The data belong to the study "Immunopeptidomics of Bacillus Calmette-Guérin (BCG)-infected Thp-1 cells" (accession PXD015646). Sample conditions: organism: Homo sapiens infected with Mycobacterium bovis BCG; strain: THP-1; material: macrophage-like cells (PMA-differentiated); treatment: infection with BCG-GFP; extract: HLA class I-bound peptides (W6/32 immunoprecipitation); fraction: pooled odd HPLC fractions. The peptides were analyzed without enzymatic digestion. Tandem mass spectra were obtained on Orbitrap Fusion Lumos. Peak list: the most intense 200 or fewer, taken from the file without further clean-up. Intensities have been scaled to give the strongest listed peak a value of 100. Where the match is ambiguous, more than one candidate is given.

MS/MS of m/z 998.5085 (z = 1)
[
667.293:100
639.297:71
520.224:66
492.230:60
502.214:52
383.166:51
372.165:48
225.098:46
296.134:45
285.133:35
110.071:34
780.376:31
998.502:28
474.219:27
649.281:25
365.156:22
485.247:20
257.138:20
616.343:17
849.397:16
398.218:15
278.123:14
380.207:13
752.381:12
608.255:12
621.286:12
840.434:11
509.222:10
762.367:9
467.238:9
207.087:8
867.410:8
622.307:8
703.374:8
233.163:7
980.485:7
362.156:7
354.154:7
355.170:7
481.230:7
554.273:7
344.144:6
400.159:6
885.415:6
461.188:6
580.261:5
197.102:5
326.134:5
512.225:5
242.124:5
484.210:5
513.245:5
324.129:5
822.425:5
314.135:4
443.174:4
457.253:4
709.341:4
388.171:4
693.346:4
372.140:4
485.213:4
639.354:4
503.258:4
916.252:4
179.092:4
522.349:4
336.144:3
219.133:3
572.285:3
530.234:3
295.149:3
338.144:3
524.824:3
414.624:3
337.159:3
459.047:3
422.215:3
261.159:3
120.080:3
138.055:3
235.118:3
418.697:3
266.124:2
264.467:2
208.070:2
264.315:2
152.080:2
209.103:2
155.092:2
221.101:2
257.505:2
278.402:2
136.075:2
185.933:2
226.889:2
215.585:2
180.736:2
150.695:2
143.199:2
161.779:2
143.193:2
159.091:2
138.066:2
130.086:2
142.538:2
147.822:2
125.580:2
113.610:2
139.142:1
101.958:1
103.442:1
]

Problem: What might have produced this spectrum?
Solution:
* SAHSHFISL	99%

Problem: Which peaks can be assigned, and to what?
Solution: 667.293 (b6); 639.297 (a6); 520.224 (b5); 492.230 (a5); 502.214 (b5-H2O); 383.166 (b4); 372.165 (internal SHF); 225.098 (internal HS); 296.134 (b3); 285.133 (internal HF); 110.071 (immonium H); 780.376 (b7); 998.502 (p); 649.281 (b6-H2O); 365.156 (b4-H2O); 485.247 (internal SHFI); 257.138 (internal HF-CO); 616.343 (y5); 849.397 (b8-H2O); 398.218 (internal HFI); 752.381 (a7); 840.434 (y7); 509.222 (internal HSHF); 762.367 (b7-H2O); 207.087 (internal HS-H2O); 867.410 (b8); 703.374 (y6); 233.163 (internal FI-CO); 980.485 (p-H2O); 362.156 (internal HSH); 354.154 (internal SHF-H2O); 355.170 (a4); 344.144 (internal HSH-H2O); 197.102 (internal HS-CO); 822.425 (y7-H2O); 219.133 (y2); 261.159 (internal FI); 120.080 (immonium F); 209.103 (internal AH)